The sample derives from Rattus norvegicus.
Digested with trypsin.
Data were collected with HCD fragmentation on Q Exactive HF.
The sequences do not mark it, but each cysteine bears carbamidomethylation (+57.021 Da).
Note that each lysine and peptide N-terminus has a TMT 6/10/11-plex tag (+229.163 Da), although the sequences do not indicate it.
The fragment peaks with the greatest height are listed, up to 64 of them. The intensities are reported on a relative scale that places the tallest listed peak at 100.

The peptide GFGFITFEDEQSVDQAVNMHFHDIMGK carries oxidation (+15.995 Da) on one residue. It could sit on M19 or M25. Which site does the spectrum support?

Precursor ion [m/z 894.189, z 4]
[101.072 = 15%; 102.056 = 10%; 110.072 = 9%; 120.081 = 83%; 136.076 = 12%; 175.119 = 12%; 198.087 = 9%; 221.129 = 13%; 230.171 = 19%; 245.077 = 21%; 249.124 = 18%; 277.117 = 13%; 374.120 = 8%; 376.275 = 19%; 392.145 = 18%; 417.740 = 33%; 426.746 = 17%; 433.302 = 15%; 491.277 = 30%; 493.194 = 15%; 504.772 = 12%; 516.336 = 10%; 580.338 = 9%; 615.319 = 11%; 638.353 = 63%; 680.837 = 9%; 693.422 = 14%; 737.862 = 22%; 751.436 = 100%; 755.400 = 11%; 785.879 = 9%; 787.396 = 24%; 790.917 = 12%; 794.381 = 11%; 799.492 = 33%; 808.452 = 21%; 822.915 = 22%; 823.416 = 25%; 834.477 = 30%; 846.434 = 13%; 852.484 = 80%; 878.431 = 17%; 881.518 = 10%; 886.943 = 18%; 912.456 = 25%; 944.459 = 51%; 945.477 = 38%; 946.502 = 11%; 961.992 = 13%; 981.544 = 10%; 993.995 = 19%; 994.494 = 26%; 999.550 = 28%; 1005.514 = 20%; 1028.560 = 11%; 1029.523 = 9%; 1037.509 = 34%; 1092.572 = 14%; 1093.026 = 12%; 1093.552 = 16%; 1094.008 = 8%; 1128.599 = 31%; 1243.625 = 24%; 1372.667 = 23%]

The modification resides on M25; written in full, GFGFITFEDEQSVDQAVNMHFHDIM(+15.99)GK. The signal assigned to y(4) at 693.422, y(5) at 808.452 and y(7) at 1092.572 is compatible with M25 and not with M19.

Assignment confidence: very high
Peak assignments: imm. Q at 101.072 | imm. E at 102.056 | imm. H at 110.072 | imm. F at 120.081 | int. TF-CO at 221.129 | intact tag at 230.171 | int. ED at 245.077 | int. TF at 249.124 | int. FE at 277.117 | int. EDE at 374.120 | y(1) at 376.275 | int. FED at 392.145 | y(2) at 433.302 | b(3) at 491.277 | int. TFED at 493.194 | y(3)-CH4SO at 516.336 | y(3) at 580.338 | y(8)^2 at 615.319 | b(4) at 638.353 | y(9)^2 at 680.837 | y(4) at 693.422 | y(10)^2 at 737.862 | b(5) at 751.436 | y(11)-CH4SO^2 at 755.400 | y(25)^4 at 785.879 | y(11)^2 at 787.396 | y(12)-CH4SO^2 at 790.917 | y(5) at 808.452 | y(12)^2 at 822.915 | y(12)^2 isotope at 823.416 | b(6)-H2O at 834.477 | b(6) at 852.484 | y(13)-NH3^2 at 878.431 | y(13)^2 at 886.943 | y(14)-CH4SO^2 at 912.456 | y(14)^2 at 944.459 | y(15)-CH4SO^2 at 961.992 | b(7)-H2O at 981.544 | y(15)^2 at 993.995 | y(15)^2 isotope at 994.494 | b(7) at 999.550 | y(16)-CH4SO^2 at 1005.514 | y(16)^2 at 1037.509 | y(7) at 1092.572 | y(17)-NH3^2 at 1093.026 | b(8) at 1128.599 | b(9) at 1243.625 | b(10) at 1372.667